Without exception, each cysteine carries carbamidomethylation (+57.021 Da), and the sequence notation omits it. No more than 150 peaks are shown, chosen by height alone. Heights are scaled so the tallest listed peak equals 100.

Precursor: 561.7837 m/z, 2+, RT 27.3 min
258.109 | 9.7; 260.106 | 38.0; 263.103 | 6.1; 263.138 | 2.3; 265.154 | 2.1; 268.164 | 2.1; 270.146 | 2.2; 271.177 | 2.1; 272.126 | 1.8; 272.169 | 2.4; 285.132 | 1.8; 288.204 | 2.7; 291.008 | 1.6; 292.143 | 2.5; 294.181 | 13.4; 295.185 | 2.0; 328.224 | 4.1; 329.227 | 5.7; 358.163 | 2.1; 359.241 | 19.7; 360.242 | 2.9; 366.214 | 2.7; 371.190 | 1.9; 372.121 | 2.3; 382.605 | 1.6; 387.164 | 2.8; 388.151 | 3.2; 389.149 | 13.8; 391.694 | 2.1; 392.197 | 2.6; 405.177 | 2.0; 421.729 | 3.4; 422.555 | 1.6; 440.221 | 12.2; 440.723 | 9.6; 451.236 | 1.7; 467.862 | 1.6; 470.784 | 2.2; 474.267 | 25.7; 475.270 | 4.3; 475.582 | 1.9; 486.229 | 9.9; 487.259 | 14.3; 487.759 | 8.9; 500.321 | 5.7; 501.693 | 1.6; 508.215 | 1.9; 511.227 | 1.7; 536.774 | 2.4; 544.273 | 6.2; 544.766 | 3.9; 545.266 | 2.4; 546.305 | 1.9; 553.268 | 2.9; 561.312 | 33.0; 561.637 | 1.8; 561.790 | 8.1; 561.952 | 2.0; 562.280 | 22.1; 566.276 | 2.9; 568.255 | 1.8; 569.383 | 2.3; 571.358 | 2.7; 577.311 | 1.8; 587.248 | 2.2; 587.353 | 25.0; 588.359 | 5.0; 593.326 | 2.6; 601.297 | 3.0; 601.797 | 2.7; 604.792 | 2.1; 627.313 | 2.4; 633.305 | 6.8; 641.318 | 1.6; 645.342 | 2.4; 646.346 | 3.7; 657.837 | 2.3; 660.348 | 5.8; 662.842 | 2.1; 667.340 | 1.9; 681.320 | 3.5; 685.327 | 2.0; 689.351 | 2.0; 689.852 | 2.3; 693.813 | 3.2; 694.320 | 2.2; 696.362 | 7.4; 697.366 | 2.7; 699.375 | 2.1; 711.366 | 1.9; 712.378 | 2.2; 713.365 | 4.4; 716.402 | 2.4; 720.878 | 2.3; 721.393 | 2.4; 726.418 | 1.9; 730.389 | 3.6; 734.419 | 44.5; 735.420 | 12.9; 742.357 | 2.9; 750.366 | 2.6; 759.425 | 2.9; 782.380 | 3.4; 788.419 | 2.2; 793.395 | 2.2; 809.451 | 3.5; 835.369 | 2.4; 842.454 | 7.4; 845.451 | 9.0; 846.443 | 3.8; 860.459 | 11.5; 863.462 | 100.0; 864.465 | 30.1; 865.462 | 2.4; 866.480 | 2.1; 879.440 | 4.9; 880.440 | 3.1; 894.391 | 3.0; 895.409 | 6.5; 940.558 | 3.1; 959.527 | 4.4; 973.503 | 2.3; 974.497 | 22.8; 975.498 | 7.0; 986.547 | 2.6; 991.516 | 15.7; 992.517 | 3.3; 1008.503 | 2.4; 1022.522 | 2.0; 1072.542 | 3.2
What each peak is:
863.462 → y7
734.419 → y6
260.106 → b2
864.465 → y7 M+1
474.267 → y4
587.353 → y5
974.497 → y8-NH3
359.241 → y3
991.516 → y8
487.259 → y8-H2O++
389.149 → b3
294.181 → y5++
735.420 → y6 M+1
258.109 → int QE
845.451 → y7-H2O
487.759 → y8-H2O++ M+1
975.498 → y8-NH3 M+1
588.359 → y5 M+1
475.270 → y4 M+1
846.443 → y7-NH3
992.517 → y8 M+1
553.268 → precursor-NH3++
360.242 → y3 M+1
288.204 → y2
716.402 → y6-H2O
835.369 → b7
865.462 → y7 M+2
973.503 → y8-H2O
372.121 → b3-NH3
271.177 → y2-NH3
405.177 → int QEF
Likeliest peptide: MQEFIDALR
Reliability: firm
Modifications: none; Chemical formula: C49H79N13O15S; Share of listed intensity explained: 55%; Bonds covered: 7 of 8; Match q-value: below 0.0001; From protein: Carboxylate--amine ligase (MXAN_2939, Q1D874); Protein positions: 1-9; Protein's organism: Myxococcus xanthus

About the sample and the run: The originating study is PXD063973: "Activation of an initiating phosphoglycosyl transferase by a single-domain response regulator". Taxonomy: Myxococcus xanthus DK 1622. Experimental condition: strain: DK1622 background; material: cells. The proteins were cleaved with trypsin. MS2 spectra: HCD, acquired on Orbitrap Exploris 480.